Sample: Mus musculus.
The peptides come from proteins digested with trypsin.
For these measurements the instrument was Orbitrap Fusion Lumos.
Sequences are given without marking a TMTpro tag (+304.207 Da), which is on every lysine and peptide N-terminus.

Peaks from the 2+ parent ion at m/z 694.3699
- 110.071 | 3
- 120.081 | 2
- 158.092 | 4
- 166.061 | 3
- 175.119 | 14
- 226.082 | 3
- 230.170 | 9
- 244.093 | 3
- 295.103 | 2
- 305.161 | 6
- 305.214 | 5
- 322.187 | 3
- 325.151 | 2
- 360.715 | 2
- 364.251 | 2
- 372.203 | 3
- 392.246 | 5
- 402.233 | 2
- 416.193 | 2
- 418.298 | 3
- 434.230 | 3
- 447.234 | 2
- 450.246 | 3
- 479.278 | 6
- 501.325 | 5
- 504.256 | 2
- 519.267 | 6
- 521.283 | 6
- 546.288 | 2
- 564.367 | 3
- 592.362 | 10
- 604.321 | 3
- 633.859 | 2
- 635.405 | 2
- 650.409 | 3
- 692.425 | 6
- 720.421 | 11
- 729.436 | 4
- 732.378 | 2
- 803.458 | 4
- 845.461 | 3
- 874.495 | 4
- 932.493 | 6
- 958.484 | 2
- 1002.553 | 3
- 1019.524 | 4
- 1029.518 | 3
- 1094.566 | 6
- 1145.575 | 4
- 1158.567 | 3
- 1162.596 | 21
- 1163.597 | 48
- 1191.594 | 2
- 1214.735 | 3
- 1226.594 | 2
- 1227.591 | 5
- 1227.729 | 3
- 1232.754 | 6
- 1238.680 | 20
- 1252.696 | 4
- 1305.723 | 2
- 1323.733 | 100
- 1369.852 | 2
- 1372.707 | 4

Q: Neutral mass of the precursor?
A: From (m/z − 1.00728) × 2 we get 1386.725 Da.

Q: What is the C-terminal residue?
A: Arginine [R].

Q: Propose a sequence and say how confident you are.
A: SSLQM[Oxidation]AQFR (near certain)

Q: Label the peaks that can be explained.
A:
120.081  Imm-F
158.092  y1-NH3
175.119  y1
305.161  y2-NH3
305.214  cleaved tag
322.187  y2
364.251  a1
392.246  b1
450.246  y3
479.278  b2
504.256  y4-NH3
521.283  y4
564.367  a3
592.362  b3
604.321  y5-CH4SO
692.425  a4
720.421  b4
732.378  y6-CH4SO
803.458  b5-CH4SO
845.461  y7-CH4SO
874.495  b6-CH4SO
932.493  y8-CH4SO
1002.553  b7-CH4SO

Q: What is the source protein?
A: Butyrophilin-like protein 9 (Btnl9, Q8BJE2), residues 93 to 101.

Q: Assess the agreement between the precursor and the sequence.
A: Taking 694.3698 as the calculated m/z, the error equals +0.2 ppm.

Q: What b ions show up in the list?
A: b1, b2, b3 and b4.

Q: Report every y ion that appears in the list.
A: y1, y2, y3 and y4.